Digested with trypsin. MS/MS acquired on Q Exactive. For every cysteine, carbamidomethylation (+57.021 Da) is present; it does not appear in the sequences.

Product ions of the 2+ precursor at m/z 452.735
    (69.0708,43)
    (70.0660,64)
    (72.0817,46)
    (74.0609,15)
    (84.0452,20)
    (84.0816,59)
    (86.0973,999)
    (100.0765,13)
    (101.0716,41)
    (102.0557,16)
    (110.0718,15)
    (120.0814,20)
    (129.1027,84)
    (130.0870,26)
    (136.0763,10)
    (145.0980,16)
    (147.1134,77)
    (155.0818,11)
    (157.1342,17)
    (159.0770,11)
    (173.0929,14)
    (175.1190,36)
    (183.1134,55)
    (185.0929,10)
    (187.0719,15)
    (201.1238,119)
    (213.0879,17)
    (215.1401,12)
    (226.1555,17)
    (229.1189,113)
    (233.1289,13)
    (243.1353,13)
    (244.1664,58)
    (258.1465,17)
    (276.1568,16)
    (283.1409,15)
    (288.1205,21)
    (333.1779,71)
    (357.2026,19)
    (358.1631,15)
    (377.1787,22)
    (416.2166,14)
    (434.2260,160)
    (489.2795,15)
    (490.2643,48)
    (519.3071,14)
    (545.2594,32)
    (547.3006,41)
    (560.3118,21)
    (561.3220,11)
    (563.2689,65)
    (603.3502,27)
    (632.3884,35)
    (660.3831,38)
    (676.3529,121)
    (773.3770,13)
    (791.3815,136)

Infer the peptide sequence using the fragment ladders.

The neutral mass is 903.455 Da for the 2+ precursor at m/z 452.735.

y series read C-terminus first; origin at water plus a proton (19.018):
y1 147.1134: +128.0956 = K
y2 276.1568: +129.0434 = E
y3 333.1779: +57.0211 = G
y4 434.2260: +101.0481 = T
y5 563.2689: +129.0429 = E
y6 676.3529: +113.0840 = L/I
y7 791.3815: +115.0286 = D
Last y ion to whole peptide (MH+): 113.08 = L/I

Result: IDLETGEK, 903.455 Da (calculated). The mass differences alone cannot distinguish L from I.

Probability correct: 99%
Matched peaks:
mz,ion
147.1134,y1 +K
276.1568,y2 +E
333.1779,y3 +G
434.2260,y4 +T
563.2689,y5 +E
676.3529,y6 +L
791.3815,y7 +D
229.1189,b2 +ID
129.1027,y1-H2O
130.0870,y1-NH3
258.1465,y2-H2O
416.2166,y4-H2O
545.2594,y5-H2O
773.3770,y7-H2O
201.1238,a2
159.0770,int(TG)
187.0719,int(GE)
215.1401,int(LE-CO)
243.1353,int(LE)
288.1205,int(ETG)
358.1631,int(DLE)
74.0609,immonium T
84.0452,immonium E-H2O
84.0816,immonium K-NH3
86.0973,immonium L/I
102.0557,immonium E